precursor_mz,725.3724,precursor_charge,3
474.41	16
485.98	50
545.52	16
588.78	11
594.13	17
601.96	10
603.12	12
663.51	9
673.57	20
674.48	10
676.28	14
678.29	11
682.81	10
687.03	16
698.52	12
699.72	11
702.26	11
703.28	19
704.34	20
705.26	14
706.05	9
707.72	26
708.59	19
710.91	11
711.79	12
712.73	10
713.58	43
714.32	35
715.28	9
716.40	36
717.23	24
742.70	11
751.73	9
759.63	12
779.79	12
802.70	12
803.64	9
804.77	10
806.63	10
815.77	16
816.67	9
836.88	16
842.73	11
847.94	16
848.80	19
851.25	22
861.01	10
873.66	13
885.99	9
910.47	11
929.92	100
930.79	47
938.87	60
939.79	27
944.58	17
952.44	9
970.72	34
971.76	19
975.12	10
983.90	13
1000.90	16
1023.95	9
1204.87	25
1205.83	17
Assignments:
* 474.41 = y_4
* 545.52 = y_5 +A
* 673.57 = y_6 +Q
* 802.70 = y_7 +E
* 873.66 = y_8 +A
* 970.72 = y_9 +P
* 485.98 = y_9++
* 711.79 = y_13++
* 836.88 = y_15++ +IH
* 938.87 = y_17++ +GF
* 1023.95 = y_19++ +GI
* 603.12 = b_12++
* 687.03 = b_14++ +PA
* 751.73 = b_15++ +E
* 815.77 = b_16++ +Q
* 851.25 = b_17++ +A
* 1000.90 = b_20++ +SLV
* 674.48 = y_6 iso1
* 971.76 = y_9 iso1
Peptide matches:
1. AGGIGFIHYNSSPAEQASLVR: 0.99
Modified residues: none
Calculated monoisotopic mass: 2173.0916 Da
Mass error: +1.7 ppm
Matched intensity: 32%
Bonds covered: 11 of 20
Neutral mass: 2173.095 Da
Residues the ladder does not order: A1-G2, G3-I4, G5-F6, I7-H8, Y9-S12, S18-V20

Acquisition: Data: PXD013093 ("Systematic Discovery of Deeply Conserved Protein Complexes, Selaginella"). The sample was sourced from Selaginella moellendorffii. Recorded for this sample: run type: fraction series; material: green tissue; extract: native protein extract, size exclusion chromatography; fraction: SEC fraction 20. For digestion, trypsin was used. The mass spectrometer was Orbitrap Fusion Lumos. MS2 resolution: low (0.5 m/z tolerance).